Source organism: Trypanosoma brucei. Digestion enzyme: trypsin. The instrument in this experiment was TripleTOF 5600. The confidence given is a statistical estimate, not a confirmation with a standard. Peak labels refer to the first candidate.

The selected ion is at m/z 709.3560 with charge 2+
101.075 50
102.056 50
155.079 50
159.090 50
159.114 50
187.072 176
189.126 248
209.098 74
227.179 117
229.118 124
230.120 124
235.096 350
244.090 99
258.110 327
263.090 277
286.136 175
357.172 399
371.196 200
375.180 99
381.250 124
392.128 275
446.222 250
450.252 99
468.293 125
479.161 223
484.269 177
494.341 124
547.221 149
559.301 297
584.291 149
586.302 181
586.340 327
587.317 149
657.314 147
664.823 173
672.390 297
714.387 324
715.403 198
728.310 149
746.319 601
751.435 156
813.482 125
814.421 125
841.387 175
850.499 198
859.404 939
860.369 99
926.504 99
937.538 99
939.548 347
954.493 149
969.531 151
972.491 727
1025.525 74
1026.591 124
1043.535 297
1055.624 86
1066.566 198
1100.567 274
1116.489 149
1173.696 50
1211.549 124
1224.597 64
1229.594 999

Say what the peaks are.
189.13 = y2 +VA | 375.18 = y4 +GE | 446.22 = y5 +A | 559.30 = y6 +I | 672.39 = y7 +L | 939.55 = y10 +PGL | 1026.59 = y11 +S | 263.09 = b2 +C(mmts)L | 392.13 = b3 +E | 479.16 = b4 +S | 746.32 = b7 +PGL | 859.40 = b8 +L | 972.49 = b9 +I | 1043.54 = b10 +A | 1100.57 = b11 +G | 1229.59 = b12 +E | 357.17 = y4-H2O | 728.31 = b7-H2O | 841.39 = b8-H2O | 954.49 = b9-H2O | 1025.53 = b10-H2O | 1211.55 = b12-H2O | 235.10 = a2 | 155.08 = internal PG | 187.07 = internal GE | 227.18 = internal LL | 229.12 = internal EV | 258.11 = internal AGE | 286.14 = internal GEV | 371.20 = internal IAGE | 381.25 = internal PGLL | 102.06 = immonium E

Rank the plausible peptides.
C(mmts)LESPGLLIAGEVA - 99%

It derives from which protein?
Dihydrolipoamide acetyltransferase component of pyruvate dehydrogenase complex (Tb05.45E22.630, Q57Z16), residues 426 to 439.

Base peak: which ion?
m/z 1229.594, ion b12, the first 12 residues (CLESPGLLIAGE), charge 1+.

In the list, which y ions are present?
y2, y4, y5, y6, y7, y10 and y11.